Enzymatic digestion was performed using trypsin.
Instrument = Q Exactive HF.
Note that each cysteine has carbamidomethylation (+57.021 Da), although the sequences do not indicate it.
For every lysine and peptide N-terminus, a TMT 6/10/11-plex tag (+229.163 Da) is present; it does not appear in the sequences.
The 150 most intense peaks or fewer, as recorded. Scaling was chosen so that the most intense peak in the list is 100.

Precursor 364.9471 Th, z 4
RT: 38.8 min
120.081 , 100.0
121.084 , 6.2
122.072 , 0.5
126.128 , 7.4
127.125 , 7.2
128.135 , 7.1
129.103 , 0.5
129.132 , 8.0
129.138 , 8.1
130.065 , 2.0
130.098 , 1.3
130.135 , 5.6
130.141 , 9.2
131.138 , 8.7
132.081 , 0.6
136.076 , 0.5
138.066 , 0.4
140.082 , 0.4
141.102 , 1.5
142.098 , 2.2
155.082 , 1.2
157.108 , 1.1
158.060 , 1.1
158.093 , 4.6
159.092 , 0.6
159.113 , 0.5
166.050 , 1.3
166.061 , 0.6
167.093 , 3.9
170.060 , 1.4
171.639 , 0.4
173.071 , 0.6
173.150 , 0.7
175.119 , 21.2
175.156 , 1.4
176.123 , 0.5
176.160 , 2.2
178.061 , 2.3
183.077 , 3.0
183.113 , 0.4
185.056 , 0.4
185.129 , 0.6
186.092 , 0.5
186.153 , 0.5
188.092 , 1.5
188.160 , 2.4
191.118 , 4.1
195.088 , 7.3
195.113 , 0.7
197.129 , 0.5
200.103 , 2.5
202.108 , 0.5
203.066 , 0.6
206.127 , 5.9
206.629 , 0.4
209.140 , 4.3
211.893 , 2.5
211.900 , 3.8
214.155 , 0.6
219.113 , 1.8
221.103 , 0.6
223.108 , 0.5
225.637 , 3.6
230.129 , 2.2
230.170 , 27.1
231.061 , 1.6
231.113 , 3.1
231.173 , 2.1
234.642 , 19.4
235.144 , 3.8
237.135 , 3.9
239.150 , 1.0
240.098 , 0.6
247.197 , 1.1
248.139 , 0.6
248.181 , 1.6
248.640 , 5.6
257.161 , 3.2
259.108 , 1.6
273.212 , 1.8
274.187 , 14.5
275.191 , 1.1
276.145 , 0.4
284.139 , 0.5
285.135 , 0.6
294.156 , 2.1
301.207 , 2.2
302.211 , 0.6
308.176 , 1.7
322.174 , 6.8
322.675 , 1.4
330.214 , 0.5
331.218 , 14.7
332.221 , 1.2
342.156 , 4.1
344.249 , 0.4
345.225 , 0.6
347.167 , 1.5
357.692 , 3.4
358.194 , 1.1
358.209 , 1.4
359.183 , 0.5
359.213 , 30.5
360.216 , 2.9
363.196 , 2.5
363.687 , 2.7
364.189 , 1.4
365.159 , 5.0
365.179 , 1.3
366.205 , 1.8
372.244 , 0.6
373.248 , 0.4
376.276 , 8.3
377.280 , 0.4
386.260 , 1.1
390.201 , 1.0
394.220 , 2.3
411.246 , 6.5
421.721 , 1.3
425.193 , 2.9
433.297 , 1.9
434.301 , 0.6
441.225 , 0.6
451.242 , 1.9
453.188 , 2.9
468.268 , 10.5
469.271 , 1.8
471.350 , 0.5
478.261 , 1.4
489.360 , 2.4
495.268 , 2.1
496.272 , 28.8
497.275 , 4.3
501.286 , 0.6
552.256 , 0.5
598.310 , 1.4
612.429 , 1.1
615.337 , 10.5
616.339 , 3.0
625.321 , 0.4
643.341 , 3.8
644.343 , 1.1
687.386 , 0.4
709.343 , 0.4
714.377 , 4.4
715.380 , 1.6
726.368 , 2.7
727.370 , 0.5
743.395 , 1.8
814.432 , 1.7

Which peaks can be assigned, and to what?
175.12 is y1; 274.19 is y2; 411.25 is y3; 206.13 is y3(2+); 468.27 is y4; 615.34 is y5; 308.18 is y5(2+); 743.40 is y6; 814.43 is y7; 359.21 is b1; 496.27 is b2; 248.64 is b2(2+); 643.34 is b3; 322.17 is b3(2+); 714.38 is b4; 357.69 is b4(2+); 421.72 is b5(2+); 157.11 is y1-H2O; 158.09 is y1-NH3; 257.16 is y2-NH3; 394.22 is y3-NH3; 451.24 is y4-NH3; 598.31 is y5-NH3; 726.37 is y6-NH3; 478.26 is b2-H2O; 331.22 is a1; 167.09 is int GH-CO; 191.12 is int FA-CO; 195.09 is int GH; 200.10 is int AQ; 209.14 is int HV-CO; 219.11 is int FA; 237.14 is int HV; 285.14 is int HF; 294.16 is int GHV; 342.16 is int FGH; 441.23 is int FGHV; 120.08 is imm(F); 230.17 is cleaved tag; 126.13 is reporter; 127.13 is reporter; 128.14 is reporter; 129.13 is reporter; 129.14 is reporter; 130.14 is reporter; 130.14 is reporter; 131.14 is reporter; 121.08 is imm(F) iso1; 176.12 is y1 iso1; 206.63 is y3(2+) iso1; 231.17 is cleaved tag iso1; 275.19 is y2 iso1; 322.68 is b3(2+) iso1; 332.22 is a1 iso1; 358.19 is b4(2+) iso1; 360.22 is b1 iso1; 469.27 is y4 iso1; 497.28 is b2 iso1; 616.34 is y5 iso1; 644.34 is b3 iso1; 715.38 is b4 iso1; 727.37 is y6-NH3 iso1

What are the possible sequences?
EHFAQFGHVR (confidence 0.99)